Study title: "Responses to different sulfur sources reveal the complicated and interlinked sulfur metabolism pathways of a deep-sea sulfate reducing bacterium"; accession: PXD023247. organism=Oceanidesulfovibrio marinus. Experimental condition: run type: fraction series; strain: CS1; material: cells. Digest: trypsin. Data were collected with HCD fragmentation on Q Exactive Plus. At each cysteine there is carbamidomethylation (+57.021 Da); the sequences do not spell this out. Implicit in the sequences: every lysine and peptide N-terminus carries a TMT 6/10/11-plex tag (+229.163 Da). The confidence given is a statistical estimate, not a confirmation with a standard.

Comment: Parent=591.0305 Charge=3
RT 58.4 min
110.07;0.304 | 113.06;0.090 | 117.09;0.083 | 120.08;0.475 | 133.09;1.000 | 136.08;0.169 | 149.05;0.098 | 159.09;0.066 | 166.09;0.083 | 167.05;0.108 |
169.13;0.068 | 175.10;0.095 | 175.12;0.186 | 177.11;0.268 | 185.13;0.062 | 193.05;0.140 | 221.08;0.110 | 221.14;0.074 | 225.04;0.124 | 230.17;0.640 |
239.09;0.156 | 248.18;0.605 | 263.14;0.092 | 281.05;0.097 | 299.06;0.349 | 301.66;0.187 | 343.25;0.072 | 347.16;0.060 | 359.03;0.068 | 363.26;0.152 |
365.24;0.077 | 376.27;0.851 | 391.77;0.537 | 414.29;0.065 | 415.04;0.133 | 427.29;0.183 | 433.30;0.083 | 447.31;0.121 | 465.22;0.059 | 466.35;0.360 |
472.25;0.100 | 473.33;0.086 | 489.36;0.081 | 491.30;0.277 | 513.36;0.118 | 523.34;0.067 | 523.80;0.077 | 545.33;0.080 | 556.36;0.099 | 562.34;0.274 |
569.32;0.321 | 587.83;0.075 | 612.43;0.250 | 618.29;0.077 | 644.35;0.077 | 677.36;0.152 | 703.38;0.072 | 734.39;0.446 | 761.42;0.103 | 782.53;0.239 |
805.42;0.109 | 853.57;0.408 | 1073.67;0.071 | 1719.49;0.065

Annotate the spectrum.
376.27: y1 +K
491.30: y2 +D
562.34: y3 +A
677.36: y4 +D
734.39: y5 +G
805.42: y6 +A
343.25: b1 +I
414.29: b2 +A
513.36: b3 +V
612.43: b4 +V
782.53: b6 +LG
853.57: b7 +A
230.17: intact tag

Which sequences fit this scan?
IAVVLGALAGDADK 99%

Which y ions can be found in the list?
y1, y2, y3, y4, y5 and y6.